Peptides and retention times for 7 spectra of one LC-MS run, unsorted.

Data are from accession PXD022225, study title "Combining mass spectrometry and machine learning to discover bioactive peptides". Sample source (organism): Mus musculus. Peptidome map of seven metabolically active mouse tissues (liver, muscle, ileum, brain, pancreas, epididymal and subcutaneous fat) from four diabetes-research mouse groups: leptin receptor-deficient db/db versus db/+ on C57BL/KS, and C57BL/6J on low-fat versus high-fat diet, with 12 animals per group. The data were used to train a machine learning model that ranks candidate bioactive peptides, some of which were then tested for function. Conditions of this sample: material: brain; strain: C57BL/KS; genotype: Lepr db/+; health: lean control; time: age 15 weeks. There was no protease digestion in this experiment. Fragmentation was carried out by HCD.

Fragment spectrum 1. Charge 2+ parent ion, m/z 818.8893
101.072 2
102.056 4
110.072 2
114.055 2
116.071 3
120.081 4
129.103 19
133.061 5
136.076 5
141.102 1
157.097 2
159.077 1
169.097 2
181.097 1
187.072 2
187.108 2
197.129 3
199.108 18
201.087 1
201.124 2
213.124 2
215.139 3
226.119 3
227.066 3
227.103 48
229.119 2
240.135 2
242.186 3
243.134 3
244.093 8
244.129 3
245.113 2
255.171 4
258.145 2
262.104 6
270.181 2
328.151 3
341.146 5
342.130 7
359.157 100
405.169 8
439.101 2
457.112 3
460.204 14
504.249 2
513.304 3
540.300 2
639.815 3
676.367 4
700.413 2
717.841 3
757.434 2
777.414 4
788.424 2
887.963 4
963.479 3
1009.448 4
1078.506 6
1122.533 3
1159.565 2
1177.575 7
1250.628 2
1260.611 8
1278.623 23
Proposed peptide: GVLKDYTGEDVTPEN (confidence 0.99)
Peak identities: 102.056 (Imm-E), 129.103 (a2), 133.061 (y1), 136.076 (Imm-Y), 157.097 (b2), 159.077 (TG internal), 181.097 (TP-18 internal), 187.072 (GE internal), 199.108 (TP internal), 201.124 (VT internal), 227.103 (PE internal), 242.186 (a3), 244.093 (y2-18), 244.129 (KD internal), 262.104 (y2), 270.181 (b3), 328.151 (TPE internal), 341.146 (y3-18), 342.130 (y3-17), 359.157 (y3), 460.204 (y4), 513.304 (b5), 639.815 (b12^2), 676.367 (b6), 777.414 (b7), 963.479 (b9), 1078.506 (b10), 1159.565 (b11-18), 1177.575 (b11), 1250.628 (a12), 1260.611 (b12-18), 1278.623 (b12)
Elution time: 45.1 minutes

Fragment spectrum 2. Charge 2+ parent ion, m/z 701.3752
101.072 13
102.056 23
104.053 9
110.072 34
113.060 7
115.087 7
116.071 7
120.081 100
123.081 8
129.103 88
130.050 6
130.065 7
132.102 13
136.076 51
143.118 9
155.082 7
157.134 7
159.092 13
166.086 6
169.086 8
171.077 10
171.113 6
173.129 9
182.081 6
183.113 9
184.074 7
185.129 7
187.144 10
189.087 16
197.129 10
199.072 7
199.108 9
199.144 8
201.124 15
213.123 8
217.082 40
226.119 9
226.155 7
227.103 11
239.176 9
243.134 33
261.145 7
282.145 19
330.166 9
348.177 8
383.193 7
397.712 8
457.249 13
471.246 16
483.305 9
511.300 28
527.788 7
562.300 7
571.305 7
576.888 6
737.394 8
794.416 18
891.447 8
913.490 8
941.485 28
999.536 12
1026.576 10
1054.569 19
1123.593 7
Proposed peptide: PRASVPEGFLSEL (confidence 0.99)
Peak identities: 102.056 (Imm-E), 120.081 (Imm-F), 132.102 (y1), 243.134 (y2-18), 261.145 (y2), 330.166 (y3-18), 348.177 (y3), 383.193 (VPEG internal), 397.712 (b8^2), 471.246 (b9^2), 483.305 (a5), 511.300 (b5), 527.788 (b10^2), 562.300 (b11-18^2), 571.305 (b11^2), 737.394 (b7), 794.416 (b8), 891.447 (y8), 913.490 (a9), 941.485 (b9), 1026.576 (a10), 1054.569 (b10), 1123.593 (b11-18)
Elution time: 81.9 minutes

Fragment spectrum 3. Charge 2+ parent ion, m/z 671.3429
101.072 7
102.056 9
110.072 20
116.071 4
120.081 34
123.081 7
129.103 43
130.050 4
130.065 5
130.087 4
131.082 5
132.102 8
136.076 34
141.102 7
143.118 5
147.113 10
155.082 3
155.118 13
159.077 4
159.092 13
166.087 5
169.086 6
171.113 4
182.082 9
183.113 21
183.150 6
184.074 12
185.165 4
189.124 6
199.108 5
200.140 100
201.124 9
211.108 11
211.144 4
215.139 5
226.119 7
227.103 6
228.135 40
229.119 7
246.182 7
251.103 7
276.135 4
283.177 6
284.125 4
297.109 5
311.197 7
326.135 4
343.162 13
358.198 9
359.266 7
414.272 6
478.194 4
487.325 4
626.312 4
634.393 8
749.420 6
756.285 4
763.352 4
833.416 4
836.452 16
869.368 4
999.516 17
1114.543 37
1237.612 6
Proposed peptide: NLDYSDFQIVK (confidence 0.99)
Peak identities: 101.072 (Imm-Q), 120.081 (Imm-F), 129.103 (y1-18), 130.087 (y1-17), 136.076 (Imm-Y), 147.113 (y1), 200.140 (a2), 201.124 (LD-28 internal), 211.108 (b2-17), 228.135 (b2), 229.119 (LD internal), 246.182 (y2), 251.103 (YS internal), 276.135 (FQ internal), 326.135 (b3-17), 343.162 (b3), 359.266 (y3), 478.194 (SDFQ internal), 487.325 (y4), 634.393 (y5), 749.420 (y6), 836.452 (y7), 999.516 (y8), 1114.543 (y9)
Elution time: 68.6 minutes

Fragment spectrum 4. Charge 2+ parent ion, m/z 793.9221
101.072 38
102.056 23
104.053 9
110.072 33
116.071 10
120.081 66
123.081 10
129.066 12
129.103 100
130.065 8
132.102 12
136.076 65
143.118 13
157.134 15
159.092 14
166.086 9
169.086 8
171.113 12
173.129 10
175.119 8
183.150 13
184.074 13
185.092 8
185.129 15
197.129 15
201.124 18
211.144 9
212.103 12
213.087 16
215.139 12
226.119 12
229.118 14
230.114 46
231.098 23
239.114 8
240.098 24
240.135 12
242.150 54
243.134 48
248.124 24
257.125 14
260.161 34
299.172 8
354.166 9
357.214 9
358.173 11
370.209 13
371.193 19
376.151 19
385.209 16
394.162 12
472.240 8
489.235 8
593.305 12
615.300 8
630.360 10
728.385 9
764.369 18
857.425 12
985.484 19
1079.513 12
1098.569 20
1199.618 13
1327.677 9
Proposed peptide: KEVEELEQLTQQL (confidence 0.99)
Peak identities: 101.072 (Imm-Q), 102.056 (Imm-E), 132.102 (y1), 240.135 (b2-18), 242.150 (y2-18), 243.134 (y2-17), 260.161 (y2), 357.214 (b3), 370.209 (y3-18), 371.193 (y3-17), 472.240 (y4-17), 615.300 (b5), 728.385 (b6), 857.425 (b7), 985.484 (b8), 1098.569 (b9), 1199.618 (b10), 1327.677 (b11)
Elution time: 76.1 minutes

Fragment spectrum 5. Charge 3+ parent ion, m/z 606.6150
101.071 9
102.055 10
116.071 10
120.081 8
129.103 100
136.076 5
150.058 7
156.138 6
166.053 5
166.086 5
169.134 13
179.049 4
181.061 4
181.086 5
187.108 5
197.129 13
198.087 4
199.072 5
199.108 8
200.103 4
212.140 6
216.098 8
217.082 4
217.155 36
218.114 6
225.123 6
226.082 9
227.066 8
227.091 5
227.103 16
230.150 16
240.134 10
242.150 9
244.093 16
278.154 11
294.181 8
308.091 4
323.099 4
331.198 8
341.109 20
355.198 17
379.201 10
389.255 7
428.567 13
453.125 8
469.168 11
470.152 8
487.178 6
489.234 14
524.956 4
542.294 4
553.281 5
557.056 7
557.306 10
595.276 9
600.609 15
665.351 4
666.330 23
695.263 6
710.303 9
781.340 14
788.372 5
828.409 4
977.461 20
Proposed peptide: QDNEPEKPVADSETKM (confidence 0.99)
Peak identities: 101.071 (a1), 102.055 (Imm-E), 150.058 (y1), 216.098 (a2), 226.082 (b2-18), 227.066 (b2-17), 244.093 (b2), 278.154 (y2), 341.109 (b3-17), 355.198 (PEK internal), 379.201 (y3), 469.168 (b4-18), 470.152 (b4-17), 487.178 (b4), 489.234 (y9^2), 553.281 (y10^2), 595.276 (y5), 600.609 (prec-18^3), 666.330 (y12^2), 695.263 (b6-18), 710.303 (y6), 781.340 (y7), 977.461 (y9)
Elution time: 22.1 minutes

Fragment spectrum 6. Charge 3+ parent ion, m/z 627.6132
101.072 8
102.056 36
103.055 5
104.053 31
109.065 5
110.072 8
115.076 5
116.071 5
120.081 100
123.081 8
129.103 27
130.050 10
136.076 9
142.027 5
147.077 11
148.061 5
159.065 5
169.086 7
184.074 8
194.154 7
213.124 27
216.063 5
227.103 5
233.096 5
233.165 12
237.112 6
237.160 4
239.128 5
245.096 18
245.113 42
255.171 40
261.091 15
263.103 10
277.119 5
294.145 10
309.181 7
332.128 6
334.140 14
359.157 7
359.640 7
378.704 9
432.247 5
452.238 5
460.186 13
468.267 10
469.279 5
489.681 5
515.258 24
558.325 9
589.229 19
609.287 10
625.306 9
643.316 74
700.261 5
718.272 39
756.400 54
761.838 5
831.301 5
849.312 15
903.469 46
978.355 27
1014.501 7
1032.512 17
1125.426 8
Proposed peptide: PM[+15.9949]SQEEMEFIQRGGPE (confidence 0.99)
Peak identities: 101.072 (Imm-Q), 102.056 (Imm-E), 104.053 (Imm-M), 120.081 (Imm-F), 130.050 (y1-18), 148.061 (y1), 227.103 (y2-18), 233.096 (EM-28 internal), 245.096 (b2), 245.113 (y2), 261.091 (EM internal), 277.119 (EF internal), 332.128 (b3), 359.157 (y4), 378.704 (y7^2), 452.238 (y8^2), 460.186 (b4), 515.258 (y5), 589.229 (b5), 625.306 (y6-18), 643.316 (y6), 700.261 (b6-18), 718.272 (b6), 756.400 (y7), 761.838 (b12^2), 831.301 (b7-18), 849.312 (b7), 903.469 (y8), 978.355 (b8), 1014.501 (y9-18), 1032.512 (y9), 1125.426 (b9)
Elution time: 52.1 minutes

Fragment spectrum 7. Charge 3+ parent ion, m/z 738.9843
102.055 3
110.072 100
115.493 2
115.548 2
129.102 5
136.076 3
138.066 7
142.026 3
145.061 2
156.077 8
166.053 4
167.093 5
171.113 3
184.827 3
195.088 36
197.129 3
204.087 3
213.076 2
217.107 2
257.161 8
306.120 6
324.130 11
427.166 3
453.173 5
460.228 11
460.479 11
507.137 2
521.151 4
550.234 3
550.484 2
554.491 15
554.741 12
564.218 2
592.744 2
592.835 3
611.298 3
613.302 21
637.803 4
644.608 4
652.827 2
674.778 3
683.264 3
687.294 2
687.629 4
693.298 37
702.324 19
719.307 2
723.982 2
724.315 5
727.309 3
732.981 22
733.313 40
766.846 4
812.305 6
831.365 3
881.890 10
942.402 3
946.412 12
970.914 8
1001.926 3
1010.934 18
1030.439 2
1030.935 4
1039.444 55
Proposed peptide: HGEETEEERSYEGANGRQH (confidence 0.99)
Peak identities: 102.055 (Imm-E), 110.072 (Imm-H), 136.076 (Imm-Y), 138.066 (y1-18), 156.077 (y1), 167.093 (a2), 195.088 (b2), 306.120 (b3-18), 324.130 (b3), 453.173 (b4), 592.744 (b10^2), 611.298 (y5), 637.803 (y11^2), 683.264 (b6), 693.298 (y18^3), 702.324 (y12^2), 732.981 (prec-18^3), 733.313 (prec-17^3), 766.846 (y13^2), 812.305 (b7), 831.365 (y14^2), 881.890 (y15^2), 946.412 (y16^2), 1001.926 (y17-18^2), 1010.934 (y17^2), 1030.439 (b18^2), 1030.935 (y18-17^2), 1039.444 (y18^2)
Elution time: 10.3 minutes